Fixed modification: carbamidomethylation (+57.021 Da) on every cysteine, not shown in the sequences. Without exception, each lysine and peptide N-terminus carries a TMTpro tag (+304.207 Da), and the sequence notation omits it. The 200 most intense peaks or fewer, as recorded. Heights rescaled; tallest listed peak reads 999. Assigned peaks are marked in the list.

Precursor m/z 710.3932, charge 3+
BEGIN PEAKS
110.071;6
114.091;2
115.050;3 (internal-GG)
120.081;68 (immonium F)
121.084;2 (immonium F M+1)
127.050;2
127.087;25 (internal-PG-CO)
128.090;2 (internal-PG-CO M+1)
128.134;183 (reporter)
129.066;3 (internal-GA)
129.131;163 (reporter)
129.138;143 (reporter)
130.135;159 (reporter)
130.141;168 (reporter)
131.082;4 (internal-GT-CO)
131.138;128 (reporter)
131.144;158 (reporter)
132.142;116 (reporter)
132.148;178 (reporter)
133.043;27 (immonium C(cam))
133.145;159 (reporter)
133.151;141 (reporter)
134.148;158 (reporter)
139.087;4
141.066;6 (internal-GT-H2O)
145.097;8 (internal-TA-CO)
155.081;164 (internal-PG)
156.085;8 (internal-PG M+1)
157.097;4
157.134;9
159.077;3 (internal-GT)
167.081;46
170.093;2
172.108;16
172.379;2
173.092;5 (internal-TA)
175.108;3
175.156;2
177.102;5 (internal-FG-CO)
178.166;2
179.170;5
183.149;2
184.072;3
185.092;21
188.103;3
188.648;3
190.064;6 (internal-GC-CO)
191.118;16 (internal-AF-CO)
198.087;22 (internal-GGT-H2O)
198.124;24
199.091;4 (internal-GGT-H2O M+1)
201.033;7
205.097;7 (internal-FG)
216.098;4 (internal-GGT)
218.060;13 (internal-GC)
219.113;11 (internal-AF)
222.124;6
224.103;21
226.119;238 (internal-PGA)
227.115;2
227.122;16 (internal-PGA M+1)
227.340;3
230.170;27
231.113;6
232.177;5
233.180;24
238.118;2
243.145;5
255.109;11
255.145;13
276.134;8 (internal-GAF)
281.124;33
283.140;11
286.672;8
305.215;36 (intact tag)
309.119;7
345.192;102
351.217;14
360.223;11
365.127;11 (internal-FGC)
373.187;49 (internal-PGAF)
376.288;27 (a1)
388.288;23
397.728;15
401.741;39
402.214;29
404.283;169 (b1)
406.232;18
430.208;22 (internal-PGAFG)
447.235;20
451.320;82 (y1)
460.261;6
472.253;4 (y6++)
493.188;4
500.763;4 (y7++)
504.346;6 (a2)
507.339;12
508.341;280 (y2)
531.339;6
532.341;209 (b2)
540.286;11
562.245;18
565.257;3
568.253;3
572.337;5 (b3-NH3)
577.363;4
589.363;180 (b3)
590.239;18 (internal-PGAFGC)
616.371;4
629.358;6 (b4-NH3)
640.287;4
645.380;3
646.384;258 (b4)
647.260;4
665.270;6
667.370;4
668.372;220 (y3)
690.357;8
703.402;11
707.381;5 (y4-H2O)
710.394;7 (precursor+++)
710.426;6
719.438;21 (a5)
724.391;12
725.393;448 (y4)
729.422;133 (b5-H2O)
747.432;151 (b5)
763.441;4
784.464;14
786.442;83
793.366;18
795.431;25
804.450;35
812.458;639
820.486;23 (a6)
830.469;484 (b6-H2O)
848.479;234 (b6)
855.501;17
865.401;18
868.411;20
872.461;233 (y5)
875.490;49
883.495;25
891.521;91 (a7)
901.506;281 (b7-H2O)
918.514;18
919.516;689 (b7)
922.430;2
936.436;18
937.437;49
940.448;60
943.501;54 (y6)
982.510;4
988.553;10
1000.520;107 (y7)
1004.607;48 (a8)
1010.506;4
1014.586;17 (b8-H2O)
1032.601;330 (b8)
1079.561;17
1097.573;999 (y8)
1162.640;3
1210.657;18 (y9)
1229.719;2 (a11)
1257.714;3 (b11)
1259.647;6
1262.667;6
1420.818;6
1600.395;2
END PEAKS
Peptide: VQGGTTAIPGAFGCGK
How sure: 99%
Modified residues: only the fixed ones
Calculated monoisotopic mass: 2128.1596 Da
Error: -0.9 ppm
Matched intensity: 82%
Cleavages seen: 15 of 15
Protein's organism: Rattus norvegicus
Measured neutral mass: 2128.158 Da
Stretches of unproven order: none

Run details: Source organism: Rattus norvegicus. Proteolytic enzyme: trypsin. For these measurements the instrument was Q Exactive HF.